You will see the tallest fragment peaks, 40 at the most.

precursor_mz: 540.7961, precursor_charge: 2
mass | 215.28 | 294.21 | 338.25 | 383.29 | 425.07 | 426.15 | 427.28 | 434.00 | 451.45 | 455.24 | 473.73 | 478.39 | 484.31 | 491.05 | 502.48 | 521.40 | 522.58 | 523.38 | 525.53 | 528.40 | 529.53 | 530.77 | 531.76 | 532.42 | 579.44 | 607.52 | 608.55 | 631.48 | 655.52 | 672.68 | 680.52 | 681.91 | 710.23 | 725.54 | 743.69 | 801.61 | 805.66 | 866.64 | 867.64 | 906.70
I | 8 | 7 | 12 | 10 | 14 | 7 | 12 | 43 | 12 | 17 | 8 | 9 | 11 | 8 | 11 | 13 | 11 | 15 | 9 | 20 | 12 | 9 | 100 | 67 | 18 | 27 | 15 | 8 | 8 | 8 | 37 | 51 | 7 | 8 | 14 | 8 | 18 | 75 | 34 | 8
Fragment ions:
531.76  precursor-H2O^2
866.64  y6
434.00  y6^2
680.52  y5
867.64  y6+i
579.44  y4
743.69  b6
425.07  y6-H2O^2
338.25  y2
451.45  y3
484.31  b4-H2O or y7^2
502.48  b4
383.29  b3-H2O
906.70  b7
725.54  b6-H2O
215.28  b2
Possible sequences: {"LTWTQLYR": "99%"}
Elemental formula: C51H77N13O13
Calculated monoisotopic mass: 1079.5764 Da
Matched intensity: 53%
Bonds covered: 6 of 7
Precursor neutral mass: 1079.578 Da

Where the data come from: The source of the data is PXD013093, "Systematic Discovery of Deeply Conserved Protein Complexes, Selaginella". The sample under study is from Selaginella moellendorffii. Sample details: run type: fraction series; material: green tissue; extract: native protein extract, size exclusion chromatography; fraction: SEC fraction 23. The digest was prepared with trypsin. Instrument of acquisition: Orbitrap Fusion Lumos. Expect fragment mass errors of up to 0.5 m/z.